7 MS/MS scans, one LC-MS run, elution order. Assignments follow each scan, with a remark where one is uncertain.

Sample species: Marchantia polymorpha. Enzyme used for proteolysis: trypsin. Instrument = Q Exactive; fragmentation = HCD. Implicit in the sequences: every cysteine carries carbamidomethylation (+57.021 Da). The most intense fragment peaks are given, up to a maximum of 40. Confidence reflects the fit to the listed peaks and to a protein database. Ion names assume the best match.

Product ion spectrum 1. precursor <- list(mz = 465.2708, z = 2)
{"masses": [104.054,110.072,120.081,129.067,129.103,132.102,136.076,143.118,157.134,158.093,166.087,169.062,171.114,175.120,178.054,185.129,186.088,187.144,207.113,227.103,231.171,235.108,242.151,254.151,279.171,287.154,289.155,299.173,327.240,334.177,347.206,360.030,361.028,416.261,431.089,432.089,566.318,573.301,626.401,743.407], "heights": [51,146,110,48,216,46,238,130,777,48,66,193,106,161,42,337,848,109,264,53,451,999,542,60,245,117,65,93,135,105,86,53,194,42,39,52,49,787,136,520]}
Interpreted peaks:
157.134 a2
158.093 y1-17
175.120 y1
185.129 b2
242.151 b3
287.154 y5^2
347.206 y3
573.301 y5
743.407 y7
ID: AIGLPETAR picked at isotope +2
ID confidence: confident
Competing matches: -
Theoretical neutral mass: 926.5185 Da
Observed mass: 928.527 Da (M+2 peak)

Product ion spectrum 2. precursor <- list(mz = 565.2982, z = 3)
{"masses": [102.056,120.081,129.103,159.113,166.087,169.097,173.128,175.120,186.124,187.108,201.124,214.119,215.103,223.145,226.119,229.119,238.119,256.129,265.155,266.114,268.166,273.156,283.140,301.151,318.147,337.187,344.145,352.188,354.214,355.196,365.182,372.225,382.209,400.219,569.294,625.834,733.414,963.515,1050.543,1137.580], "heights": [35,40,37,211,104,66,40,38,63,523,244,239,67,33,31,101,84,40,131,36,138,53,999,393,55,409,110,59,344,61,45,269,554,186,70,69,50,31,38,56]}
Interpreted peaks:
102.056 imm. E
175.120 y1
201.124 a2
229.119 b2
344.145 b3
569.294 y10^2
625.834 y11^2
733.414 y6
963.515 y8
1050.543 y9
1137.580 y10
ID: VEDVLSSTETESLKR picked at isotope +1
ID confidence: probable
Competing matches: -
Theoretical neutral mass: 1691.8578 Da
Observed mass: 1692.873 Da (M+1 peak)

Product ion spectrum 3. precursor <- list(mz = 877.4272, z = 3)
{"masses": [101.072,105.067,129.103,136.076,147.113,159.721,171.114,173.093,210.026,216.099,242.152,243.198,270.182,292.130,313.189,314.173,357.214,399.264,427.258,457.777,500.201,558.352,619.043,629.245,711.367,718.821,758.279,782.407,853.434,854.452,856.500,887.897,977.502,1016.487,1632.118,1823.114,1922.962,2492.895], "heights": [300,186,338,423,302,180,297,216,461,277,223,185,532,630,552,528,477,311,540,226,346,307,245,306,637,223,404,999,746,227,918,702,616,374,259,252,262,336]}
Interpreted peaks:
101.072 imm. Q
129.103 y1-18
136.076 imm. Y
147.113 y1
242.152 internal AAV
357.214 y3-17
427.258 b5
500.201 internal PGETD
629.245 internal PGETDE
711.367 y6
782.407 y7
853.434 y8
856.500 b9
1016.487 y9
ID: GKAAVTSQLPGETDEEYAAYSSQVK picked at isotope +1
ID confidence: probable
Competing matches: -
Theoretical neutral mass: 2628.2555 Da
Taxon: Marchantia polymorpha
Observed mass: 2629.260 Da (M+1 peak)

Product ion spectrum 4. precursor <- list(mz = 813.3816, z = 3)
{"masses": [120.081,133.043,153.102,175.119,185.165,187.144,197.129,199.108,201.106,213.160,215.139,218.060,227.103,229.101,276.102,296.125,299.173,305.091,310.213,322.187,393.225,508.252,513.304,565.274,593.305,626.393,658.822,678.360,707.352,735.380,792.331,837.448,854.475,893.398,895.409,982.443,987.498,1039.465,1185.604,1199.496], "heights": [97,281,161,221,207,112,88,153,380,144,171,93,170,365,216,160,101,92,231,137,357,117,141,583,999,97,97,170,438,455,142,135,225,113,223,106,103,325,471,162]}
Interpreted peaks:
120.081 imm. F
133.043 imm. C(cam)
175.119 y1
187.144 a2
197.129 b2-18
199.108 internal PE-28
215.139 b2
218.060 internal CG
227.103 internal PE
299.173 internal LGQ
305.091 internal CGS
310.213 b3-18
322.187 y2
393.225 y3
508.252 y4
513.304 b5
565.274 y5
626.393 b6
678.360 y6
735.380 y7
792.331 y15^2
837.448 b8-17
854.475 b8
895.409 y8
982.443 y9
1039.465 y10
1199.496 y11
ID: LTLGQINNPESACGSCGLGDAFR picked at isotope +1
ID confidence: confident
Competing matches: -
Theoretical neutral mass: 2436.1162 Da
Taxon: Marchantia polymorpha
Observed mass: 2437.123 Da (M+1 peak)

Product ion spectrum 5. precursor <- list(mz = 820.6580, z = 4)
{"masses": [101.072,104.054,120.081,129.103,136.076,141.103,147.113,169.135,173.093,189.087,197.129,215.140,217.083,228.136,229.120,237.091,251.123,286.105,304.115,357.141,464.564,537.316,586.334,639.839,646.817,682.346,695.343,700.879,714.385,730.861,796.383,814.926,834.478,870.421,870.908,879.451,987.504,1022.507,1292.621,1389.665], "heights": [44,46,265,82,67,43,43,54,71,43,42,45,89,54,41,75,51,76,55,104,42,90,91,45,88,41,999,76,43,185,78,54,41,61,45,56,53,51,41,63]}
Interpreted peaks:
104.054 imm. M
120.081 imm. F
136.076 imm. Y
169.135 internal PV-28
173.093 internal TA
189.087 a2
197.129 internal PV
215.140 internal IT
217.083 b2
229.120 internal DI
286.105 b3-18
304.115 b3
357.141 b4-18
646.817 y12^2
682.346 b7
695.343 y13^2
730.861 y14^2
1292.621 y12
1389.665 y13
ID: SESAPPITAGTPVVDTFM[Oxidation]APPSYDDIKANGGR picked at isotope +2
ID confidence: possible
Competing matches: -
Observed mass: 3278.603 Da (M+2 peak)

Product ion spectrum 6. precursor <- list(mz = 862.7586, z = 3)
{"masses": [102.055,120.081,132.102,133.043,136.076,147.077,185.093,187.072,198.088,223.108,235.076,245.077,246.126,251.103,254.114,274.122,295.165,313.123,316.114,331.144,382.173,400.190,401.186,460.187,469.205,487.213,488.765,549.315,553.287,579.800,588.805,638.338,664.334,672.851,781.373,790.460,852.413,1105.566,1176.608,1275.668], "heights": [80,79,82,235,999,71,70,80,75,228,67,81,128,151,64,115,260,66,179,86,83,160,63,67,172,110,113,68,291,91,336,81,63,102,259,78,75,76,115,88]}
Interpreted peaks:
102.055 imm. E
132.102 y1
133.043 imm. C(cam)
136.076 imm. Y
185.093 internal PS
187.072 internal AD
223.108 internal SY-28
245.077 internal DE
246.126 internal CI-28
251.103 internal SY
274.122 internal CI
295.165 y2
316.114 internal ADE
331.144 internal AVC
460.187 internal EAVC
487.213 internal PSSQS
488.765 b9^2
549.315 b5
553.287 b10^2
579.800 b11-18^2
588.805 b11^2
638.338 b12^2
781.373 y7
790.460 b7
852.413 y8
1105.566 b10
1176.608 b11
1275.668 b12
ID: QALHVQLADEAVCIGEAPSSQSYL
ID confidence: probable
Competing matches: -
Theoretical neutral mass: 2585.2432 Da
Taxon: Marchantia polymorpha
Observed mass: 2585.254 Da
Specificity: one end was not made by the enzyme

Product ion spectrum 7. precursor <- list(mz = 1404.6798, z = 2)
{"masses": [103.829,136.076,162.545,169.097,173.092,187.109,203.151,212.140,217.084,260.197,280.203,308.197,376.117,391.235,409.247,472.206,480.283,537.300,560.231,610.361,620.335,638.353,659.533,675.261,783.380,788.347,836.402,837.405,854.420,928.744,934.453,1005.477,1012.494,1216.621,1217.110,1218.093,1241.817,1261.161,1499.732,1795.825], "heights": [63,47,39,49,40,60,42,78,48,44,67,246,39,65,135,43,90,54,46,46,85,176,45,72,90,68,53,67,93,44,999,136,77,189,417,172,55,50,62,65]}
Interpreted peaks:
136.076 imm. Y
169.097 internal AP
173.092 internal TA
217.084 b2
260.197 y2
308.197 internal PPI
409.247 internal PPIT
472.206 b5
480.283 internal PPITA
537.300 internal PPITAG
675.261 internal PPSYDD
783.380 b8
836.402 b9-18
837.405 y7
854.420 b9
934.453 y8
1005.477 y9
1012.494 b11
1216.621 y23^2
ID: SESAPPITAGTPVVDTFMAPPSYDDIK picked at isotope +2
ID confidence: probable
Competing matches: -
Theoretical neutral mass: 2805.3419 Da
Observed mass: 2807.345 Da (M+2 peak)